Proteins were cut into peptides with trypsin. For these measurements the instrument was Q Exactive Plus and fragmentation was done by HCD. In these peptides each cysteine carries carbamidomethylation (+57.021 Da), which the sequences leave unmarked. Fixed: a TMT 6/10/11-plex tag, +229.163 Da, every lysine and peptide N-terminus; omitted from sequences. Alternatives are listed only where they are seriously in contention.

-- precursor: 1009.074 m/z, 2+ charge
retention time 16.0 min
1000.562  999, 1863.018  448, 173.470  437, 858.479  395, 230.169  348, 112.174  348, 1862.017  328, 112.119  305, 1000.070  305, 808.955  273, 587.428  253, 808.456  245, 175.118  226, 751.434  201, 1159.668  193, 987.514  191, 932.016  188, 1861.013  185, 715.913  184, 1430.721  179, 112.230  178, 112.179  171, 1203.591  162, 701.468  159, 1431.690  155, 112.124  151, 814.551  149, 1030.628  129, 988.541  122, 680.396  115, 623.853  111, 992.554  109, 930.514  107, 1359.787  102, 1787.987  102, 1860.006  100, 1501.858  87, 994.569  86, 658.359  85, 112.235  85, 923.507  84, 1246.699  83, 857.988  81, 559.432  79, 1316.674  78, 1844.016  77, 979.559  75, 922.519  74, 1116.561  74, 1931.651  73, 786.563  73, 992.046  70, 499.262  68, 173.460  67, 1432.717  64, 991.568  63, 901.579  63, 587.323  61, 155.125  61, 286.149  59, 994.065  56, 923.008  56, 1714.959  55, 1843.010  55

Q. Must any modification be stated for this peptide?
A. No reportable modification.

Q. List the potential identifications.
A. KNLSEESLAANVQR (0.99)

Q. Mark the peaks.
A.
- 175.118: y1
- 230.169: tag ion
- 286.149: y2-NH3
- 499.262: y4-NH3
- 559.432: a1
- 587.323: y5
- 587.428: b1
- 623.853: b7²⁺
- 658.359: y6
- 680.396: b8²⁺
- 701.468: b2
- 715.913: b9²⁺
- 751.434: b10²⁺
- 786.563: a3
- 808.456: b11²⁺
- 808.955: b11²⁺ isotope
- 814.551: b3
- 857.988: b12²⁺
- 858.479: y8
- 901.579: b4
- 987.514: y9
- 1000.070: precursor-H2O²⁺
- 1000.562: precursor-NH3²⁺
- 1030.628: b5
- 1116.561: y10
- 1159.668: b6
- 1203.591: y11
- 1246.699: b7
- 1316.674: y12
- 1359.787: b8
- 1430.721: y13
- 1501.858: b10
- 1714.959: b12
- 1843.010: b13
- 1844.016: b13 isotope

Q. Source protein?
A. 60S ribosomal protein L13 (CTHT_0045000, G0S992, Chaetomium thermophilum), residues 102 to 115.

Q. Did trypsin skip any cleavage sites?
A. Number missed: 1, directly after K1.